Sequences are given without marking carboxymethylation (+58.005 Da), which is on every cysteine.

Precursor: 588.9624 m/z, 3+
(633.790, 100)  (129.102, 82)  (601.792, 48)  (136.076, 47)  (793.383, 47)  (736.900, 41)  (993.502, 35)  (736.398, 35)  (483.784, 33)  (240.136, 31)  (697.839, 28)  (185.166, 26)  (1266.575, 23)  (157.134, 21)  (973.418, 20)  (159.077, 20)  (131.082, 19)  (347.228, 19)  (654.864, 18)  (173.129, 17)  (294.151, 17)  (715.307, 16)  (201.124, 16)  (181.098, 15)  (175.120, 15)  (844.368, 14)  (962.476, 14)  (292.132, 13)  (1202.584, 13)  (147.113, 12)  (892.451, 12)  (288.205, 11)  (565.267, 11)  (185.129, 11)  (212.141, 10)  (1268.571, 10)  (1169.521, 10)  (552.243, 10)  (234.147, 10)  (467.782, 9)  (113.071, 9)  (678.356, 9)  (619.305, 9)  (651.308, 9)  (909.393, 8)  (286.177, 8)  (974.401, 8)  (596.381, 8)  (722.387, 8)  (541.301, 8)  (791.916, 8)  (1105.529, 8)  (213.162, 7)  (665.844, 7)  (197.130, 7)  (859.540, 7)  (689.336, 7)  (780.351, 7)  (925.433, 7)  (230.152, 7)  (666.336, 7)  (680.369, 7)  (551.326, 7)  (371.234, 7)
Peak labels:
147.113: y1 +K
294.151: y2 +M[Oxidation]
552.243: y4 +EE
715.307: y5 +Y
1169.521: y9
1266.575: y10 +P
633.790: y10^2
697.839: y11^2 +K
159.077: b2 +GT
371.234: b4 +VI
596.381: b6 +KP
129.102: y1-H2O
651.308: y5-CH4SO
780.351: y6-CH4SO
909.393: y7-CH4SO
601.792: y10-CH4SO^2
665.844: y11-CH4SO^2
240.136: b3-H2O
131.082: a2
230.152: a3
136.076: immonium Y
Candidate peptides: {"GTVIKPPVEEYEEM[Oxidation]K": "99%"}
Mods: oxidation on M14
Molecular formula: C78H125N17O27S
Monoisotopic mass: 1763.8652 Da
Precursor mass error: +0.1 ppm
Backbone bonds with an ion: 8 of 14
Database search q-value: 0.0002
Source protein: Ankycorbin (RAI14, Q9P0K7)
Residues: 566-580
Protein's organism: Homo sapiens
Observed mass: 1763.865 Da

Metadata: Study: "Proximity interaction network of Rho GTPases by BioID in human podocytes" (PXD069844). Material from Homo sapiens was analysed. Experimental condition: material: immortalized podocytes, streptavidin pulldown; treatment: BioID bait Rac1; genotype: nucleotide-free mutant. Proteins were proteolysed with trypsin. Instrument: Orbitrap Fusion.